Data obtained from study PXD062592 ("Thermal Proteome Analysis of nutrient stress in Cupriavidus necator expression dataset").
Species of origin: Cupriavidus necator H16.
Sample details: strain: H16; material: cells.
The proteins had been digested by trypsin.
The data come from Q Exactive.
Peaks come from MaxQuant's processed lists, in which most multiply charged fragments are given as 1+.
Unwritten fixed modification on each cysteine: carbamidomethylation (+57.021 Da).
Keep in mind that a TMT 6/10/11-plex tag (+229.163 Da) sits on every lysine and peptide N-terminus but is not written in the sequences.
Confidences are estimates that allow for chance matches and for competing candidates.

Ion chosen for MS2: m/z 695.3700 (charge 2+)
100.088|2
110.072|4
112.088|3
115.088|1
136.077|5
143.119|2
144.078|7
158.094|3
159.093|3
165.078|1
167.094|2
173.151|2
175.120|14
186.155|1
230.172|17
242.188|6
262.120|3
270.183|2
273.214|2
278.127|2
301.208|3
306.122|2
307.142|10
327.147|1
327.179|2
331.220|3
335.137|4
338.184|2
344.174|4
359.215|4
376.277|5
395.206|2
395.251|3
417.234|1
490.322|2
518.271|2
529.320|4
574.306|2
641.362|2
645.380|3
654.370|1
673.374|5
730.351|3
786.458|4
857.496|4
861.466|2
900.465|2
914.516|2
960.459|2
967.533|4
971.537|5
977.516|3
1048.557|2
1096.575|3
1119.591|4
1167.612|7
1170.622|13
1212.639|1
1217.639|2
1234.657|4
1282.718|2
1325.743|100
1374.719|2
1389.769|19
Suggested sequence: EGTGVIAGGPM[Oxidation]R - 0.90
Mods: oxidation on M11 | Chemical formula: C55[13C]4H101N16[15N]O19S | Monoisotopic mass: 1388.7285 Da | Error: -2.2 ppm | Intensity explained: 21% | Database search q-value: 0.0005 | From protein: Small ribosomal subunit protein uS5 (rpsE, Q0K636)
Annotated peaks:
* 112.088 = imm. R-NH3
* 158.094 = y1-NH3
* 175.120 = y1
* 230.172 = tag ion
* 331.220 = a1
* 359.215 = b1
* 574.306 = b4
* 645.380 = a5
* 673.374 = b5
* 786.458 = b6
* 857.496 = b7
* 914.516 = b8
* 967.533 = y11-CH4SO
* 971.537 = b9